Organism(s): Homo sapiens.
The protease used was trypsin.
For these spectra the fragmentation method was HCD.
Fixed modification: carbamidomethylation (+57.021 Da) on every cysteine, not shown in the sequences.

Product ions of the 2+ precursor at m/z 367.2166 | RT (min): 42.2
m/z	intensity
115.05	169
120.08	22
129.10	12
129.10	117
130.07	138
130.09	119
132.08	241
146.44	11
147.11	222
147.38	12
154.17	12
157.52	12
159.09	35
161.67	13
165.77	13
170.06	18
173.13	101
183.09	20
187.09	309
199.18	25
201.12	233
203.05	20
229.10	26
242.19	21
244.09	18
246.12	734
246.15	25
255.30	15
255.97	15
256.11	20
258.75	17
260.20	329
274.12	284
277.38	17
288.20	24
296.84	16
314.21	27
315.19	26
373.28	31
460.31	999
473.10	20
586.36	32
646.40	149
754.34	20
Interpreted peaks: 147.11 y1; 260.20 y2; 373.28 y3; 460.31 y4; 646.40 y5; 274.12 b2; 129.10 y1-H2O; 130.09 y1-NH3; 242.19 y2-H2O; 315.19 y5-NH3^2+; 256.11 b2-H2O; 246.12 a2; 173.13 internal SL-CO; 201.12 internal SL; 314.21 internal SLI; 159.09 imm. W
Peptide matches:
1. SWSLIK - 80%
2. SWSLLK - 15%
Precursor neutral mass: 732.419 Da